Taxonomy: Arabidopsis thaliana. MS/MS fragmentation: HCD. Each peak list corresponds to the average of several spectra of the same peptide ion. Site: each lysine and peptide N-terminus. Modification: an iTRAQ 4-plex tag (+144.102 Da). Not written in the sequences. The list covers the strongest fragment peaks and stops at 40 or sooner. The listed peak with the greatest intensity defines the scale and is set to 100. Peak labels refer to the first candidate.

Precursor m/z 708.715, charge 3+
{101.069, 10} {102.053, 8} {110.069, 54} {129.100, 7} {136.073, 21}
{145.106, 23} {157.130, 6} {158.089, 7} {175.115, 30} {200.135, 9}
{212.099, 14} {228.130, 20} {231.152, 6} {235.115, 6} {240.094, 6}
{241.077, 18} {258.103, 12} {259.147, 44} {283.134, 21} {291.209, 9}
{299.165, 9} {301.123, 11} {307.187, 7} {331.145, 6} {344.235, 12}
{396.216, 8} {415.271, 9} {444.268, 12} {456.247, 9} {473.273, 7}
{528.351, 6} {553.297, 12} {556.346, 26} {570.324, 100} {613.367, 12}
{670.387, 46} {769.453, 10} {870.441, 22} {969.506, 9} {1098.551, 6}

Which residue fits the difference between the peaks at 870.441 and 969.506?
Between the peaks lies a gap of 99.065, matching valine (V), for which the residue mass is 99.068.

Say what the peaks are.
m/z 175.115: y1 +R
m/z 473.273: y4 +NAL
m/z 570.324: y5 +P
m/z 870.441: y7 +YH
m/z 969.506: y8 +V
m/z 1098.551: y9 +E
m/z 259.147: b1 +N
m/z 556.346: b4 +IAI
m/z 613.367: b5 +G
m/z 670.387: b6 +G
m/z 769.453: b7 +V
m/z 158.089: y1-NH3
m/z 456.247: y4-NH3
m/z 553.297: y5-NH3
m/z 231.152: a1
m/z 344.235: a2
m/z 415.271: a3
m/z 528.351: a4
m/z 200.135: internal VQ-CO
m/z 212.099: internal PN
m/z 228.130: internal VQ
m/z 235.115: internal HP
m/z 240.094: internal QE-H2O
m/z 258.103: internal QE
m/z 283.134: internal PNA
m/z 299.165: internal NAL
m/z 301.123: internal YH
m/z 396.216: internal PNAL
m/z 101.069: Imm-Q
m/z 102.053: Imm-E
m/z 110.069: Imm-H
m/z 136.073: Imm-Y
m/z 145.106: cleaved tag

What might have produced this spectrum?
- NIAIGGVQEEVYHPNALR (confidence 0.99)

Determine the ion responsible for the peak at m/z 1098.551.
Assignment for m/z 1098.551: y9, i.e. the last 9 residues (EVYHPNALR), charge 1+.

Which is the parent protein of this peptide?
Aquaporin TIP1-2 (TIP1-2, Q41963), residues 5 to 22.

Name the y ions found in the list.
y1, y4, y5, y7, y8 and y9.